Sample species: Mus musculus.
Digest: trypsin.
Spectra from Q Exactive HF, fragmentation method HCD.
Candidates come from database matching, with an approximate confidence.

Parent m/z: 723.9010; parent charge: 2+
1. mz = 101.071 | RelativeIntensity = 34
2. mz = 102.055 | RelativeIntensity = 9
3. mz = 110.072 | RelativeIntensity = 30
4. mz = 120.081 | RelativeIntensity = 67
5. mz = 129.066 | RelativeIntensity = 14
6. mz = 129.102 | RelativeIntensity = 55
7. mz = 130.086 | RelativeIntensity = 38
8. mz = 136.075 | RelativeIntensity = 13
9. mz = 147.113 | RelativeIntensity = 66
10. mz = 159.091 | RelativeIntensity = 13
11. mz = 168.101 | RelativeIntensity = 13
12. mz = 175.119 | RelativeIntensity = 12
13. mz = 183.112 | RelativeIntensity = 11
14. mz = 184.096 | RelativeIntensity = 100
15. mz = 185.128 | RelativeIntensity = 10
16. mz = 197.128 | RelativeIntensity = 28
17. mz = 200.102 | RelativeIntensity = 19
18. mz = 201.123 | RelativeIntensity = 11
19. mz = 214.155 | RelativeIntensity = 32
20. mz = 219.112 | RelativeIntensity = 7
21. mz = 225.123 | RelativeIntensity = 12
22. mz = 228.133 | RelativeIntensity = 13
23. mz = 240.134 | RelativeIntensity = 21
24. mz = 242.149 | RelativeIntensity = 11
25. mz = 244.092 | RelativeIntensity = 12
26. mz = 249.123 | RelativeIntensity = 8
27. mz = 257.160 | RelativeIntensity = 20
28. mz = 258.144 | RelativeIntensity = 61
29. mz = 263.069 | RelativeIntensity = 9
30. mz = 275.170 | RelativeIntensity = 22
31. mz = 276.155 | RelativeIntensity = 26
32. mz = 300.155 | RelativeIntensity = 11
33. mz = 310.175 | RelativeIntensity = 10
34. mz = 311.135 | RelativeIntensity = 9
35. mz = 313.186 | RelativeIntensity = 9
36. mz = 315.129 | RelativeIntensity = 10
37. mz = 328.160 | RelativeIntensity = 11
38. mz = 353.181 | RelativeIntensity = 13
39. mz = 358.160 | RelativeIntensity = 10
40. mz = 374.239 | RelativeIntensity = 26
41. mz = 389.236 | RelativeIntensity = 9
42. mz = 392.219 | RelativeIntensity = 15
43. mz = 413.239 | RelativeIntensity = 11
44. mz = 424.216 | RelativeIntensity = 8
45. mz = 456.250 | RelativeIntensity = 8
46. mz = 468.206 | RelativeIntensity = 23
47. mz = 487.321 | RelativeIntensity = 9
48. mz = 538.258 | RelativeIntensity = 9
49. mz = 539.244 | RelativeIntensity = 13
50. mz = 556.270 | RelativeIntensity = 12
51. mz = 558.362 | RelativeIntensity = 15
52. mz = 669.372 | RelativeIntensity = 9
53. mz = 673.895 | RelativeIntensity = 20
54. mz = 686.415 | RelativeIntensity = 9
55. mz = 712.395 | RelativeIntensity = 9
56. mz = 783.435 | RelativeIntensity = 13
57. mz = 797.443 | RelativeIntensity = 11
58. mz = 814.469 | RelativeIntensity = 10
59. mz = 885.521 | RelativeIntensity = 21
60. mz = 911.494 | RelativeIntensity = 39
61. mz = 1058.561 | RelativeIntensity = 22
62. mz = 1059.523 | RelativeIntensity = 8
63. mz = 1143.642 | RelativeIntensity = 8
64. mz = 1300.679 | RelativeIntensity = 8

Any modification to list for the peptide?
Yes. Modification entry: succinylation on K4.

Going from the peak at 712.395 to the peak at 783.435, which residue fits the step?
The difference is 71.040, which corresponds to alanine (A), residue mass 71.037.

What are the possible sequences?
RDVK[Succinyl]LAQFIEK
Confidence: confident

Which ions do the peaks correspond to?
Imm-Q 101.071 | Imm-E 102.055 | Imm-F 120.081 | y1-H2O 129.102 | y1-NH3 130.086 | y1 147.113 | y2-H2O 258.144 | y2 276.155 | internal LAQ 313.186 | y3 389.236 | b6(2+) 392.219 | internal K[Succinyl]LA 413.239 | b7(2+) 456.250 | b5 712.395 | b6 783.435 | b7 911.494 | b8 1058.561 | b10 1300.679

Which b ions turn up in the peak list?
b5, b6, b7, b8 and b10.

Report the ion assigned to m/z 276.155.
It is y2 at m/z 276.155: the last 2 residues (EK), charge 1+.